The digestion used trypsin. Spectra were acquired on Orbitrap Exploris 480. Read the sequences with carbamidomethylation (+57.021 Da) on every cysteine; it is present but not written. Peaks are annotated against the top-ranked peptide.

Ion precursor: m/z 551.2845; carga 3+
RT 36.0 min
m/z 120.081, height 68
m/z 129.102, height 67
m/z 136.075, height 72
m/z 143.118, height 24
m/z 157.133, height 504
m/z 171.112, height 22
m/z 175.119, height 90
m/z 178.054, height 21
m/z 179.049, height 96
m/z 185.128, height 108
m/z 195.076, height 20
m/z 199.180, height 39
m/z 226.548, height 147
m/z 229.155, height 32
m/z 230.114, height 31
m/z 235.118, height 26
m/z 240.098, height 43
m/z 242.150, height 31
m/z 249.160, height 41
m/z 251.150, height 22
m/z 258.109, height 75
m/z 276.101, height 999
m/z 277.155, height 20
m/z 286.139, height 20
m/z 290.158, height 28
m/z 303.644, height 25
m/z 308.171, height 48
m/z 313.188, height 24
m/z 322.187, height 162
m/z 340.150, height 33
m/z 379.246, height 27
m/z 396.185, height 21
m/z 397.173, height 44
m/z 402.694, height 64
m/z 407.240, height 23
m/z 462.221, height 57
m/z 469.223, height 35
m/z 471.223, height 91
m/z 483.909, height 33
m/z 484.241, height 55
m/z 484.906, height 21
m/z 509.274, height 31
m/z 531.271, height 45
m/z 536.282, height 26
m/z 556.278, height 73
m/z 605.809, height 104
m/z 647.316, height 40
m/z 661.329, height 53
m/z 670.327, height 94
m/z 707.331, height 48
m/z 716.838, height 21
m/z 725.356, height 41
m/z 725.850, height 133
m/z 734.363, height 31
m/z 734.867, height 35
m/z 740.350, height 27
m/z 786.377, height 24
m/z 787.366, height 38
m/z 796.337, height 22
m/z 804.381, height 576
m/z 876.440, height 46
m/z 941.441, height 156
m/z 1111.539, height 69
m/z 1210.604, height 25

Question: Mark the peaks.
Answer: y1 175.119, y3 469.223, y3^2 235.118, y4^2 303.644, y5 707.331, y6 804.381, y6^2 402.694, y7 941.441, y7^2 471.223, y9 1111.539, y9^2 556.278, y10 1210.604, y10^2 605.809, y11^2 670.327, y12^2 734.363, b2 185.128, b3 313.188, y6-18 786.377, y6-17 787.366, y7-18^2 462.221, y11-18^2 661.329, y12-18^2 725.356, y12-17^2 725.850, a2 157.133, internal-GI-28 143.118, internal-GI 171.112, internal-QE-28 230.114, internal-QE-18 240.098, internal-LQ 242.150, internal-IH 251.150, internal-QE 258.109, internal-EVG 286.139, internal-GIH 308.171, internal-VGIH 407.240, imm. Y 136.075, y12^2+i 734.867

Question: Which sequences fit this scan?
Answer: ALQEVGIHPTHMYR - 0.99

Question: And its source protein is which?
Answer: Peptide ABC transporter ATP-binding protein (CBS1_10015, A0ABX5QU85), residues 208 to 221.

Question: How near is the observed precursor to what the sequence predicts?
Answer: The error is +1.0 ppm, given a calculated m/z of 551.2840.

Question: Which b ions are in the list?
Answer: b2 and b3.